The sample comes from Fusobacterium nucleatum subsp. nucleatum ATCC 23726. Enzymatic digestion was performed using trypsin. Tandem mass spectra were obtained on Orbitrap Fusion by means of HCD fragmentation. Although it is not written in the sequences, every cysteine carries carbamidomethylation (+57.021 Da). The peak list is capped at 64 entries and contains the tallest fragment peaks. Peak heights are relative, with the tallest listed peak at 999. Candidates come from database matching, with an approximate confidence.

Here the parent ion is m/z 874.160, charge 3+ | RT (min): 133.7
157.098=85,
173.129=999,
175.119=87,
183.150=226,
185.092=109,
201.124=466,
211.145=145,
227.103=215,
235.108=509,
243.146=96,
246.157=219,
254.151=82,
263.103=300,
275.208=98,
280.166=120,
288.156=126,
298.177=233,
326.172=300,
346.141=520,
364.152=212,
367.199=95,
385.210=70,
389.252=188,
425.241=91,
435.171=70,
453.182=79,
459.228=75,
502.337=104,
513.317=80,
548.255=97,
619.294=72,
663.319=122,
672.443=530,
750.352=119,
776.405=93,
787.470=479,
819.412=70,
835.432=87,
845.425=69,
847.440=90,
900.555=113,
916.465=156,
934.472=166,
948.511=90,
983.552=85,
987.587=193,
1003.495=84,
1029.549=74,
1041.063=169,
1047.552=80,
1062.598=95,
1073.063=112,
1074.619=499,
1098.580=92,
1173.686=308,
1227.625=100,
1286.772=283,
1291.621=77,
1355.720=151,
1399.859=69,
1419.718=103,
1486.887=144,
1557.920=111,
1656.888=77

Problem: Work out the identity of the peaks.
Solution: y(2) +KK (275.21), y(3) +N (389.25), y(4) +I (502.34), y(6) +GL (672.44), y(7) +N(deam) (787.47), y(8) +L (900.56), y(9) +S (987.59), y(10) +S (1074.62), y(11) +V (1173.69), y(12) +L (1286.77), y(13) +I (1399.86), y(14) +S (1486.89), y(15) +A (1557.92), b(2) +SI (201.12), b(3) +S (288.16), b(4) +P (385.21), b(4)-H2O (367.20), a(2) (173.13), internal-SP-CO (157.10), internal-PL-CO (183.15), internal-SP (185.09), internal-PL (211.15), internal-YA (235.11), internal-NK (243.15), internal-ISP-H2O (280.17), internal-ISP (298.18), internal-SMYA (453.18), internal-PLSMYA (663.32)

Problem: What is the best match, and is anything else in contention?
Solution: SISPLSMYALASILVSSLN(deam)GLINKK
Chance of being right: 99%

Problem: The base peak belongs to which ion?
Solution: The peak at m/z 173.129 belongs to a(2), i.e. the first 2 residues (SI), charge 1+, minus CO.